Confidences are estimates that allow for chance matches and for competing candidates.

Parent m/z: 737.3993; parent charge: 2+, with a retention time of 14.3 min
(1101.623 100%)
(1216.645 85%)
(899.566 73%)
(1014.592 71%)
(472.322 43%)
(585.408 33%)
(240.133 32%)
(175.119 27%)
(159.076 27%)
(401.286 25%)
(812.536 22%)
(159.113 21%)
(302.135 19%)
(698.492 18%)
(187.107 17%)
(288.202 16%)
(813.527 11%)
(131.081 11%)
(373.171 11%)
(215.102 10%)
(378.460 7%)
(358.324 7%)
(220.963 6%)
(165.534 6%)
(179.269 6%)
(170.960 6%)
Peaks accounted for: 175.12 (y1), 288.20 (y2), 401.29 (y3), 472.32 (y4), 585.41 (y5), 698.49 (y6), 812.54 (y7), 899.57 (y8), 1014.59 (y9), 1101.62 (y10), 1216.65 (y11), 159.08 (b2), 373.17 (b4), 240.13 (b3-H2O), 131.08 (a2), 159.11 (internal SV-CO), 187.11 (internal SV), 215.10 (internal VD), 302.14 (internal SVD)
Match: ASVDSDSNLLALIR
P(correct): 0.99
Mods: none | Chemical formula: C62H108N18O23 | Theoretical neutral mass: 1472.7835 Da | Intensity explained: 93% | Bonds covered: 12 of 13 | Measured neutral mass: 1472.784 Da

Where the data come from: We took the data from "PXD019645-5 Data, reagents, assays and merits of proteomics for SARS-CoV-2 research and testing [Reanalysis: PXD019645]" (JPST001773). Peptides were produced with trypsin as the protease. The data come from Orbitrap Fusion Lumos.